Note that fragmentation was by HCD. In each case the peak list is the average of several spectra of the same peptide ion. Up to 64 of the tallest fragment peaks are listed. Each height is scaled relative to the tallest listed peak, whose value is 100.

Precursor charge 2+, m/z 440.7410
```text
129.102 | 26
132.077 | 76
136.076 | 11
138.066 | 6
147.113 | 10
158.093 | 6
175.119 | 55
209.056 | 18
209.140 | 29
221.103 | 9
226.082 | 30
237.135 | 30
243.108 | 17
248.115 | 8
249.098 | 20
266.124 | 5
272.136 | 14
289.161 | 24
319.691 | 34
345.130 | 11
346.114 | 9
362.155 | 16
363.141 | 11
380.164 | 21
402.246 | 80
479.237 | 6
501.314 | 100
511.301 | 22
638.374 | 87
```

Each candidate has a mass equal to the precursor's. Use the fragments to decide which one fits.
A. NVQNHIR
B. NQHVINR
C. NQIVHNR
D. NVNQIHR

Answer: B

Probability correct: 99%
Labelled peaks:
501.314	y4+
638.374	y5+
402.246	y3+
175.119	y1+
319.691	y5++
237.135	internal HV
226.082	b2-NH3+
209.140	internal HV-CO
289.161	y2+
380.164	b3+
243.108	b2+
362.155	b3-H2O+
272.136	y2-NH3+
363.141	b3-NH3+
158.093	y1-NH3+
479.237	b4+
266.124	internal QH